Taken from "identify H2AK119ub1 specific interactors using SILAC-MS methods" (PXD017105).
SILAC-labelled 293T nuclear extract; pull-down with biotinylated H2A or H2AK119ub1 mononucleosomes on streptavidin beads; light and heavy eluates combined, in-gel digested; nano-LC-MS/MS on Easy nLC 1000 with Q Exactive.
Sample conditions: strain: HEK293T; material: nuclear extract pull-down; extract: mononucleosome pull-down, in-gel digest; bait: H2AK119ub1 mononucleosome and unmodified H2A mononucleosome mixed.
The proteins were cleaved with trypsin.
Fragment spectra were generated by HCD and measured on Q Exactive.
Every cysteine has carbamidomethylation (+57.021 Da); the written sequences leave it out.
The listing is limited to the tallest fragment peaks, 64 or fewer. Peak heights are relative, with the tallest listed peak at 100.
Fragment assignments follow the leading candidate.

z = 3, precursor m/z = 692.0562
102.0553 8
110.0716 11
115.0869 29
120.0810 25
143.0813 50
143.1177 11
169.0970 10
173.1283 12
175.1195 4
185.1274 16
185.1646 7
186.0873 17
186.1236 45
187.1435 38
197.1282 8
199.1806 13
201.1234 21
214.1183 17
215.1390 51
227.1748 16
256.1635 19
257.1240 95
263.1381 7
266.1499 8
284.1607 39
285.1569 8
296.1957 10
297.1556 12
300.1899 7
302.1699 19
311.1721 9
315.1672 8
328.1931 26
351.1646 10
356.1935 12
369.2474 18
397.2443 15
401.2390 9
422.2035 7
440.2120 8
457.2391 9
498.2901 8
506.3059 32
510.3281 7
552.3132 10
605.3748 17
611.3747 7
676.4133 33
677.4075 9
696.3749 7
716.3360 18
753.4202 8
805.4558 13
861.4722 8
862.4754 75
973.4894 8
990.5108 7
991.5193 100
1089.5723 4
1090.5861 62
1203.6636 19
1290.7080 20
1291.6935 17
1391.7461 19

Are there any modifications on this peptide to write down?
Affirmative: a heavy SILAC label on R20.

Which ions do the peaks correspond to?
102.0553 = imm E, 110.0716 = imm H, 115.0869 = a2, 143.0813 = b2, 173.1283 = VT-CO internal, 185.1274 = y1, 186.0873 = AN internal, 186.1236 = NV-CO internal, 187.1435 = TL-CO internal, 197.1282 = TL-H2O internal, 199.1806 = LL-CO internal, 201.1234 = VT internal, 214.1183 = NV internal, 215.1390 = TL internal, 227.1748 = LL internal, 256.1635 = y2, 257.1240 = b3, 284.1607 = LTS-H2O internal, 285.1569 = ANV internal, 297.1556 = NVT-H2O internal, 300.1899 = SLV internal, 302.1699 = LTS internal, 315.1672 = NVT internal, 356.1935 = b4, 369.2474 = y3, 401.2390 = TSLV internal, 440.2120 = b5-NH3, 457.2391 = b5, 506.3059 = y4, 552.3132 = b6-H2O, 605.3748 = y5, 676.4133 = y6, 696.3749 = y13^2, 805.4558 = y7, 862.4754 = y8, 991.5193 = y9, 1090.5861 = y10, 1203.6636 = y11, 1290.7080 = y12, 1391.7461 = y13

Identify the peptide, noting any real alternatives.
AANVTLLTSLVEGEAVHLAR[+10.0083] [0.99]

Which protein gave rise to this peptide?
Transcription factor AP-2-epsilon (TFAP2E, Q6VUC0), residues 290 to 309; it is shared, with other genes numbering 2.

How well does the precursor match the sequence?
The deviation from the calculated m/z of 692.0559 is +0.5 ppm.

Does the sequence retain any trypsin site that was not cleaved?
None present.